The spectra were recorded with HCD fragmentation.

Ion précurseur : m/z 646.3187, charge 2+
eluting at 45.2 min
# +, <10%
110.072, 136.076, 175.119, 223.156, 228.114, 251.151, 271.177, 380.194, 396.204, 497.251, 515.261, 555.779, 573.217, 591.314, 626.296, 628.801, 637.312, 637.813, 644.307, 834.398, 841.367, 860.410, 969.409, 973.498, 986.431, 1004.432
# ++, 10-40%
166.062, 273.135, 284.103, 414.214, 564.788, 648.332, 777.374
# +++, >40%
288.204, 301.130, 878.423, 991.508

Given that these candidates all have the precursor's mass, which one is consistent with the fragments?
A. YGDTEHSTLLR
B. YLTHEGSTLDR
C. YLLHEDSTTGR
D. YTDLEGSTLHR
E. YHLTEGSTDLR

E, YHLTEGSTDLR. The matched b and y ions number 4 for A, 7 for B, 2 for C, 2 for D and 13 for E.

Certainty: confident, 99%
Marked peaks:
| m/z | ion |
|---|---|
| 110.072 | H immonium |
| 136.076 | Y immonium |
| 175.119 | y1 |
| 223.156 | internal HL-28 |
| 251.151 | internal HL |
| 271.177 | y2-17 |
| 273.135 | a2 |
| 288.204 | y2 |
| 301.130 | b2 |
| 396.204 | b3-18 |
| 414.214 | b3 |
| 497.251 | b4-18 |
| 515.261 | b4 |
| 555.779 | y10-18^2 |
| 564.788 | y10^2 |
| 591.314 | y5 |
| 626.296 | b5-18 |
| 637.312 | prec-18^2 |
| 637.813 | prec-18^2 M+1 |
| 644.307 | b5 |
| 648.332 | y6 |
| 777.374 | y7 |
| 860.410 | y8-18 |
| 878.423 | y8 |
| 973.498 | y9-18 |
| 986.431 | b9-18 |
| 991.508 | y9 |
| 1004.432 | b9 |